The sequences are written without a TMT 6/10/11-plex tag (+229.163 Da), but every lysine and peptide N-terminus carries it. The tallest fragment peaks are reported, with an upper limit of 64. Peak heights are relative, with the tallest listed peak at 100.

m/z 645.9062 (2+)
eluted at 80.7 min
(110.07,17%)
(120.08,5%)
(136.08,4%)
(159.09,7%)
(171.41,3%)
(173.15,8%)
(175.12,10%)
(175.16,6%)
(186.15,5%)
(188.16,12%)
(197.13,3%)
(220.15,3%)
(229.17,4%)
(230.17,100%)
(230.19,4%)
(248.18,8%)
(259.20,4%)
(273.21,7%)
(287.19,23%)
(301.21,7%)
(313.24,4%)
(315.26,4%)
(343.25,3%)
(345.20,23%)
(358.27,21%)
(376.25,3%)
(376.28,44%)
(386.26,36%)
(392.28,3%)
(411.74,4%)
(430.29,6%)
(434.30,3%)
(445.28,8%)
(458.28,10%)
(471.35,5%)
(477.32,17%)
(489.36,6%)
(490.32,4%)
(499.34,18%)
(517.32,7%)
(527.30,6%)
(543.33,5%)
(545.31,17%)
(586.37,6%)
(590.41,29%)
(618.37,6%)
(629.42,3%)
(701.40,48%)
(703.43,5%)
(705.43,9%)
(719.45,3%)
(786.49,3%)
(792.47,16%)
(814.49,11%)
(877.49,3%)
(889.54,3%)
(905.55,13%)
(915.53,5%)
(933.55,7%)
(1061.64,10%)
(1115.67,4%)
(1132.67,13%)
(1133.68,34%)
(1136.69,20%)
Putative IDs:
- GVLSDLTK | 0.99
Elemental formula: C52[13C]8H105N11[15N]2O17
Monoisotopic mass: 1289.7960 Da
Explained intensity: 54%
Cleavages seen: 7 of 7
Measured neutral mass: 1289.798 Da
Order not shown by the fragments: none
Marked peaks: {"230.17": "tag ion", "259.20": "a1", "287.19": "b1", "358.27": "a2", "376.28": "y1", "386.26": "b2", "471.35": "a3", "477.32": "y2", "499.34": "b3", "586.37": "b4", "590.41": "y3", "701.40": "b5", "705.43": "y4", "786.49": "a6", "792.47": "y5", "814.49": "b6", "905.55": "y6", "915.53": "b7"}

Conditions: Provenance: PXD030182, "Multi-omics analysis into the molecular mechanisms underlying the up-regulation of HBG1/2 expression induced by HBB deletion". Species of origin: Homo sapiens. Sample conditions: strain: HUDEP2; material: cells; mixed conditions: wild type and HBB knockout. Protease: trypsin. Measured on LTQ Orbitrap (HCD).